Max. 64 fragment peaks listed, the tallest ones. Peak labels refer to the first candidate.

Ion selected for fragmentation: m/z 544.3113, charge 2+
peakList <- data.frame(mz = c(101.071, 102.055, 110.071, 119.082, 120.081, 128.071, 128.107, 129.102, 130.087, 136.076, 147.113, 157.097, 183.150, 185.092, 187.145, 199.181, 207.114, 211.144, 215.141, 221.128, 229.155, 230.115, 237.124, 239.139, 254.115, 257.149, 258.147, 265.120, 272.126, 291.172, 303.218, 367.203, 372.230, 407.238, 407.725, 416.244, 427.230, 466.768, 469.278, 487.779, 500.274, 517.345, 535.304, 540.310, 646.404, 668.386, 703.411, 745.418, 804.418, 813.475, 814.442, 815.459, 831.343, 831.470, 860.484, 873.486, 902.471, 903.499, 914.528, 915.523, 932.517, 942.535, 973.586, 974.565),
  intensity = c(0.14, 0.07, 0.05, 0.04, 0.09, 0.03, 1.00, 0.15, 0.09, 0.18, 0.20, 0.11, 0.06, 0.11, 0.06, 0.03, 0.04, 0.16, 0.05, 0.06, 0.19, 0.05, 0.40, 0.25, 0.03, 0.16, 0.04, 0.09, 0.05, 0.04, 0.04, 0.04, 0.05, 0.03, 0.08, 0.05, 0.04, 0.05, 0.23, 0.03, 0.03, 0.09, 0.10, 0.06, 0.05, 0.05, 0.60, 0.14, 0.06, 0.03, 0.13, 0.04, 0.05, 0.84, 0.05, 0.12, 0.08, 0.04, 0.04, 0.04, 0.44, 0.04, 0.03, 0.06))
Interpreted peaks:
- 147.113: y1 +K
- 303.218: y2 +R
- 517.345: y4 +TL
- 703.411: y6 +GE
- 831.470: y7 +Q
- 416.244: y7++
- 932.517: y8 +T
- 466.768: y8++
- 257.149: b2 +[+42.0106]-LT
- 129.102: y1-H2O
- 130.087: y1-NH3
- 814.442: y7-NH3
- 407.238: y7-H2O++
- 407.725: y7-NH3++
- 239.139: b2-H2O
- 367.203: b3-H2O
- 128.107: a1
- 229.155: a2
- 535.304: precursor-H2O++
- 187.145: internal TL-CO
- 215.141: internal TL
- 230.115: internal TQ
- 101.071: immonium Q
- 102.055: immonium E
Rank 1: [+42.0106]-LTQGETLRK 99%
PTMs: acetylation on the N-terminus | Chemical formula: C46H82N14O16 | Error: +4.3 ppm | Cleavages seen: 6 of 8 | Species: Homo sapiens

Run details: The sample was obtained from Homo sapiens. Proteolysis: trypsin. Fragmentation type: HCD.